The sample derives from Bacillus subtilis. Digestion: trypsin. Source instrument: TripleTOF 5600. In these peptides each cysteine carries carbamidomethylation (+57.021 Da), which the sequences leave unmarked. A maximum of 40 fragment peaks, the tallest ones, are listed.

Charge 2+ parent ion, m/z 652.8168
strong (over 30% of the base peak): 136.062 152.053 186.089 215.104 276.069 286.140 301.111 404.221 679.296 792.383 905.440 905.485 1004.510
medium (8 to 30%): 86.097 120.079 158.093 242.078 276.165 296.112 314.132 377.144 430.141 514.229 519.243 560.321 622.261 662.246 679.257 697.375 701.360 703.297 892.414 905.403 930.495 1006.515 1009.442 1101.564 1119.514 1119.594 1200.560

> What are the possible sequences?
NADVLICDTAGR
Conf.: 99%

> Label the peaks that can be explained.
86.097 imm L/I | 158.093 a2 | 186.089 b2 | 301.111 b3 | 404.221 y4 | 519.243 y5 | 662.246 y6-NH3 | 679.296 y6 | 792.383 y7 | 905.440 y8 | 1004.510 y9 | 1119.514 y10

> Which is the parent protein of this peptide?
Signal recognition particle receptor FtsY (ftsY, P51835), residues 202 to 213.

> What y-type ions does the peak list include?
y4, y5, y6, y7, y8, y9 and y10.